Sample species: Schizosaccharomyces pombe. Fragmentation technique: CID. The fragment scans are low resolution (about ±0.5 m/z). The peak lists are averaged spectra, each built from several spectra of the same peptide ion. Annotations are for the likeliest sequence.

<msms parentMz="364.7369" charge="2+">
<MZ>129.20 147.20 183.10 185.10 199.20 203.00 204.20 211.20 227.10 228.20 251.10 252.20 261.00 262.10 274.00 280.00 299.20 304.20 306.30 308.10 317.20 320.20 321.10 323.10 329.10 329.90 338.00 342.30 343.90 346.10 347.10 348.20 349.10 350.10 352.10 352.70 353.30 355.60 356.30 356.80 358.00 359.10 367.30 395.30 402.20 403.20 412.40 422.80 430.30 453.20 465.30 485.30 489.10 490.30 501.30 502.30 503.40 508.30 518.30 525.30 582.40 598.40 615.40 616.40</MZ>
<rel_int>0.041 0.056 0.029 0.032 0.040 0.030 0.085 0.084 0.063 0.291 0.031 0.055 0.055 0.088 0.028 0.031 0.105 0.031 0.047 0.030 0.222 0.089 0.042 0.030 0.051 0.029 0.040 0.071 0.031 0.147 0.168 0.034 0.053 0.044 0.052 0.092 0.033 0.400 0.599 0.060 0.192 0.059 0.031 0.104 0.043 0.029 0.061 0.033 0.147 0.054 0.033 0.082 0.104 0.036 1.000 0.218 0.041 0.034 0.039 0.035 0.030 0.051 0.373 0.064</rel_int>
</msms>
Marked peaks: 147.20: y1 +K; 204.20: y2 +G; 317.20: y3 +L; 430.30: y4 +I; 501.30: y5 +A; 615.40: y6 +N; 228.20: b2 +IN; 299.20: b3 +A; 525.30: b5 +IL; 582.40: b6 +G; 598.40: y6-NH3; 211.20: b2-NH3; 395.30: b4-NH3; 508.30: b5-NH3; 355.60: prec-H2O²⁺; 502.30: y5 iso1; 616.40: y6 iso1
Top hit: INAILGK
Conf.: doubtful, 35%
Could also be: LNAIIGK (doubtful, 35%); INALIGK (doubtful, 25%)
Mass alone cannot separate the I and L versions.